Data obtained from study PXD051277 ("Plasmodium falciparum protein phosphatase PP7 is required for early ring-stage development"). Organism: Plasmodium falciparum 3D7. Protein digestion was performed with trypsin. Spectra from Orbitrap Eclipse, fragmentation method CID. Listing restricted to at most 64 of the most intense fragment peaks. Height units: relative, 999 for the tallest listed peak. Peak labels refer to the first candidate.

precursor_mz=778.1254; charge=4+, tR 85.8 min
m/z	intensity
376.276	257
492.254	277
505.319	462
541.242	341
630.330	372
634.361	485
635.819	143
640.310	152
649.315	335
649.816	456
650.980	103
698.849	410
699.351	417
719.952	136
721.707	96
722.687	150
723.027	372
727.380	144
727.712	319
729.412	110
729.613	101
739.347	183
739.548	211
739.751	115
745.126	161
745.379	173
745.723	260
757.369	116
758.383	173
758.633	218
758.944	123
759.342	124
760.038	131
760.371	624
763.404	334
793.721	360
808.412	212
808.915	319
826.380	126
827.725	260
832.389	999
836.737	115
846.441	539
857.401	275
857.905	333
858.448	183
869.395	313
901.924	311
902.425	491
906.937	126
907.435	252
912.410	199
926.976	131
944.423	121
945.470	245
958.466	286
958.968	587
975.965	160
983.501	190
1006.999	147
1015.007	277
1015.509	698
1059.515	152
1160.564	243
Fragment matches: 376.276 y1; 492.254 y6-H3PO4^2+; 505.319 y2; 541.242 y6^2+; 630.330 b4; 634.361 y3; 640.310 b10-H2O^2+; 649.315 b10^2+; 649.816 b10^2+ iso1; 698.849 b11^2+; 699.351 b5-H2O; 722.687 b17^3+; 723.027 b17^3+ iso1; 760.038 y16^3+; 763.404 y4; 808.412 y11-H3PO4^2+; 808.915 y11-H3PO4^2+ iso1; 832.389 b6; 846.441 y5-H3PO4; 857.401 y11^2+; 857.905 y11^2+ iso1; 901.924 b14^2+; 902.425 b14^2+ iso1; 906.937 y12^2+; 907.435 y12^2+ iso1; 944.423 y5; 945.470 b7; 958.466 b15^2+; 958.968 b15^2+ iso1; 983.501 y6-H3PO4; 1015.007 b16^2+; 1059.515 b8; 1160.564 b9
Best match: (tmt)-GEVDSDINTHVYNEIIHT(ph)EEEK(tmt) (0.99)
Modified residues: a TMT 6/10/11-plex tag on the N-terminus, phosphorylation on T18 and a TMT 6/10/11-plex tag on K22
Chemical formula: C125[13C]8H208N31[15N]2O50P
Monoisotopic mass: 3108.4695 Da
Error: +1.0 ppm
Source protein: Uncharacterized protein (PF3D7_1450500, Q8IKX1)
Residues: 722-743
Protein's organism: Plasmodium falciparum
Order not shown by the fragments: G1-D4, S5-D6, Y12-E14